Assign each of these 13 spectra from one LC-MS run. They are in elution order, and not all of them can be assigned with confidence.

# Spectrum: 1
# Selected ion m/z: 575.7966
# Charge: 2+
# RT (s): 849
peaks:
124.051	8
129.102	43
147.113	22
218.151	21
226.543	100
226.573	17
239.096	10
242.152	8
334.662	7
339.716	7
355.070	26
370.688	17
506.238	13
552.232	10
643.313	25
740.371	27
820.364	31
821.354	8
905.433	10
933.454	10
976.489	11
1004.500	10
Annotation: none made
Matches: none found
Observed mass: 1149.579 Da

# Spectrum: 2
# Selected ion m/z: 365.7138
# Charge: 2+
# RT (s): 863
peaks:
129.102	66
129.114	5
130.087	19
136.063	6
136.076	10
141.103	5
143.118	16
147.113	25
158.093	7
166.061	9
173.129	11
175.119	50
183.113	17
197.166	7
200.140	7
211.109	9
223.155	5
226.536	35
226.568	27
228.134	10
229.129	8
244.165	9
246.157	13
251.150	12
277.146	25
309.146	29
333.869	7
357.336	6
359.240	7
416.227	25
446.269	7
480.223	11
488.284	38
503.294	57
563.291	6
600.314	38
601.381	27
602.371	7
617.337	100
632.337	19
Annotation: 175.12 = y1, 246.16 = y2, 359.24 = y3, 446.27 = y4, 503.29 = y5, 617.34 = y6, 228.13 = b2, 158.09 = y1-NH3, 229.13 = y2-NH3, 600.31 = y6-NH3, 211.11 = b2-NH3, 200.14 = a2, 129.11 = imm(R)
Matches:
- INGSLAR 98%
Observed mass: 729.413 Da

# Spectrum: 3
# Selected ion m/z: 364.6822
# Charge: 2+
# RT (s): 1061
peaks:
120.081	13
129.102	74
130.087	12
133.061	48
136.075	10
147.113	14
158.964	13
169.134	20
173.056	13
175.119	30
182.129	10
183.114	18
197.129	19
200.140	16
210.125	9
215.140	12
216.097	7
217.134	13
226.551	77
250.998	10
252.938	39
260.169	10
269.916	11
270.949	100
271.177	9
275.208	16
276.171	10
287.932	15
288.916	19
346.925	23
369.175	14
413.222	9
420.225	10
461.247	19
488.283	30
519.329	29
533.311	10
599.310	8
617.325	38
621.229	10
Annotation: none made
Matches: unidentified
Observed mass: 727.350 Da

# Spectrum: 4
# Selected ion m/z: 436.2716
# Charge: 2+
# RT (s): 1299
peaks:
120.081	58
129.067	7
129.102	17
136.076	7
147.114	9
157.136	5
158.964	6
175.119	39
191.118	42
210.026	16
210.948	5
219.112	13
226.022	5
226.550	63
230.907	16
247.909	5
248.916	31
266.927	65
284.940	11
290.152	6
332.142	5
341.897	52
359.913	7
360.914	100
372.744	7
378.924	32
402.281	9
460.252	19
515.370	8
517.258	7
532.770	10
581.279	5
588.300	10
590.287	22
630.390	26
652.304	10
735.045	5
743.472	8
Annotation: 175.12 = y1, 402.28 = y3, 515.37 = y4, 630.39 = y5, 743.47 = y6, 129.07 = b2
Matches:
- GAIDIVKR 80%
Observed mass: 870.529 Da

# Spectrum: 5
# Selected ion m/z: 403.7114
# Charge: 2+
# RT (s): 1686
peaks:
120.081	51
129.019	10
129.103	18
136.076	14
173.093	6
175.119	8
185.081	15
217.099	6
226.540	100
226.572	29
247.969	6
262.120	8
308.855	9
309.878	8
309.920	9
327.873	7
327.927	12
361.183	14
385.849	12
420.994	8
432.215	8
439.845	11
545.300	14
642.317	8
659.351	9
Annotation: 175.12 = y1, 361.18 = y3, 432.22 = y4, 659.35 = y7, 642.32 = y7-NH3, 120.08 = imm(F)
Matches:
- FAVGAADR 75%
Observed mass: 805.408 Da

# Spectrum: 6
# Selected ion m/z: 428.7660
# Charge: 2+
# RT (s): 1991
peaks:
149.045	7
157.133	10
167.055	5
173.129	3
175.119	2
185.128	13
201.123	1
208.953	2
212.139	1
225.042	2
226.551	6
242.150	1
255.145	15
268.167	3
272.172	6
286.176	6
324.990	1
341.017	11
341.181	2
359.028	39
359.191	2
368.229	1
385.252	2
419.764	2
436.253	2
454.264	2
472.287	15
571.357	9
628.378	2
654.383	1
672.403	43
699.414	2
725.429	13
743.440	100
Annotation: 175.12 = y1, 472.29 = y4, 571.36 = y5, 672.40 = y6, 185.13 = b2, 286.18 = b3, 268.17 = b3-H2O, 157.13 = a2, 419.76 = prec-H2O++
Matches:
- AITVPISR 70%
- IATVPISR 5%
The order of two neighbouring residues is in doubt.
Observed mass: 855.517 Da

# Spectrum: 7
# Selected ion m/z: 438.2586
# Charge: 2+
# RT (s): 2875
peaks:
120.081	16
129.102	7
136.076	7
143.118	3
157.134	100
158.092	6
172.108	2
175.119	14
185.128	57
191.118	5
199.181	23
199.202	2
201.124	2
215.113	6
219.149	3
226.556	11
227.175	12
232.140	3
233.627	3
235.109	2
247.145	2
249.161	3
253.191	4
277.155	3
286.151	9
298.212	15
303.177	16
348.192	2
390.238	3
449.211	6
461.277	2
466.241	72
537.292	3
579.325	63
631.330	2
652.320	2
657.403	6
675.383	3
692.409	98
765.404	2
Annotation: 175.12 = y1, 232.14 = y2, 303.18 = y3, 185.13 = b2, 298.21 = b3, 158.09 = y1-NH3, 215.11 = y2-NH3, 286.15 = y3-NH3, 157.13 = a2, 199.18 = int(LL-CO), 227.18 = int(LL), 120.08 = imm(F)
Matches:
- ALLQFAGR 35%
Observed mass: 874.503 Da

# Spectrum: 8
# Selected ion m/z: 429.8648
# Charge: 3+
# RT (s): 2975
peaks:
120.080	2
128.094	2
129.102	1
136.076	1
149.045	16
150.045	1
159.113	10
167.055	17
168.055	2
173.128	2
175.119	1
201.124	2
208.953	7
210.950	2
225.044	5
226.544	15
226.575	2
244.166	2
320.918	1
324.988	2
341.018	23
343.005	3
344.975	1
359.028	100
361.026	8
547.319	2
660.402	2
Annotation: none made
Matches: no peptide assigned
Observed mass: 1286.573 Da

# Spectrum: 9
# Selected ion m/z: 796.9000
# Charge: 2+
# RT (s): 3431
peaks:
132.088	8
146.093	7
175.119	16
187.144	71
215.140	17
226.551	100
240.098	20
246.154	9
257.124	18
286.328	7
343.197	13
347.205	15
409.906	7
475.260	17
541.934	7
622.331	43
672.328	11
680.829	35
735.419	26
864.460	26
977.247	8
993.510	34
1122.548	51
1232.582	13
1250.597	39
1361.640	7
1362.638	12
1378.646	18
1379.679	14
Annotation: none made
Matches: unidentified
Observed mass: 1591.785 Da

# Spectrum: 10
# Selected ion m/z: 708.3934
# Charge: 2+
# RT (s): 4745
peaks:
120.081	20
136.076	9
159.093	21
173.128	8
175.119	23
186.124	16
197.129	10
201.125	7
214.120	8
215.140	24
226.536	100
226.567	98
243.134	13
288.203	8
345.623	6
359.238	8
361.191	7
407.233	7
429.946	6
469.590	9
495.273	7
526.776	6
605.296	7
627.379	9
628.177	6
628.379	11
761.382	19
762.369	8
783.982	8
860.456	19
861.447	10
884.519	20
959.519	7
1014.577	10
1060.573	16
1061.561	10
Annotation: none made
Matches: no peptide assigned
Observed mass: 1414.772 Da

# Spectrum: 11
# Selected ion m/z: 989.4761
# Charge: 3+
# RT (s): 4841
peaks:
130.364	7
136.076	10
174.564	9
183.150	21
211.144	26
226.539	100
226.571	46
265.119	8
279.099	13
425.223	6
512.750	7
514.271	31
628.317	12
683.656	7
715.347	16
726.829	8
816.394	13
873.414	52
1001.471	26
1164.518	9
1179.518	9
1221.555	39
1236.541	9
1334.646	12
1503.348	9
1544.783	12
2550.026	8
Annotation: none made
Matches: unassigned
Observed mass: 2965.406 Da

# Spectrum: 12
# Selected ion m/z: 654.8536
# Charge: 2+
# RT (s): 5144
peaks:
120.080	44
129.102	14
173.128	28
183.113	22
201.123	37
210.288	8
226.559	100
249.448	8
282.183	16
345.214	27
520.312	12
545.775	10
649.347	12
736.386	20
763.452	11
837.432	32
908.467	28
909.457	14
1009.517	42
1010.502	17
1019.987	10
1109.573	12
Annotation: none made
Matches: none found
Observed mass: 1307.693 Da

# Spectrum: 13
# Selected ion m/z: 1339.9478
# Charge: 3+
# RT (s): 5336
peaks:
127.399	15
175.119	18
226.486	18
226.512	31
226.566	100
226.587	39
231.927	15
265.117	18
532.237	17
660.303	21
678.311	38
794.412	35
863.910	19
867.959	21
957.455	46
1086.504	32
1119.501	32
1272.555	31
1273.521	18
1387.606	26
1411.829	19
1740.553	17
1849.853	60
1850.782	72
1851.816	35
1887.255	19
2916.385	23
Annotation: none made
Matches: unidentified
Observed mass: 4016.822 Da

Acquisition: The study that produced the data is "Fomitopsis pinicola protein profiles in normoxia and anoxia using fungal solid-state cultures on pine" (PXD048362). Organism: Fomitopsis pinicola. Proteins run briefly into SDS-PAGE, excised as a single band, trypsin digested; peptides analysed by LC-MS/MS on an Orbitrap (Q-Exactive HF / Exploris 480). Proteins were subjected to digestion with trypsin. Instrument | Orbitrap Exploris 480.